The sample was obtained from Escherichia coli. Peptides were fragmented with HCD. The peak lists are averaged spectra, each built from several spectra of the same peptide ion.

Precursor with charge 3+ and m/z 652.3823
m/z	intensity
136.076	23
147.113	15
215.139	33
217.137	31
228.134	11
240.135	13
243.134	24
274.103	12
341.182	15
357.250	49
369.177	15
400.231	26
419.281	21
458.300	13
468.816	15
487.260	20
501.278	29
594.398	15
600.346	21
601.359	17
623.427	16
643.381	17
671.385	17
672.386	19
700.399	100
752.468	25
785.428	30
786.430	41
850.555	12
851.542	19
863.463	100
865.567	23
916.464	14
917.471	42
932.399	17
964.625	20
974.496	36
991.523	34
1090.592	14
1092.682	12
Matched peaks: y1 at 147.11 | y3 at 357.25 | y4 at 458.30 | y6 at 643.38 | y7 at 700.40 | y8 at 863.46 | y9 at 991.52 | y10 at 1090.59 | b2 at 243.13 | b7 at 752.47 | b9 at 964.63 | b10 at 1092.68 | y9-NH3 at 974.50 | y9-H2O++ at 487.26 | y13-H2O++ at 671.39 | a2 at 215.14 | int(VQ) at 228.13 | int(PKGVIV) at 594.40 | Y immonium at 136.08
Possible peptides: {"IEKPKGVIVQYGGQTPLK": "very high, 99%"}
Modifications: none
Calculated monoisotopic mass: 1954.1251 Da
Backbone bonds with an ion: 10 of 17
Protein: Carbamoyl phosphate synthase large chain (carB, P00968)
Location: 632-649
Organism: Escherichia coli
Residues whose order the peaks leave open: I1-E2, K3-V7, G13-Q14, P16-L17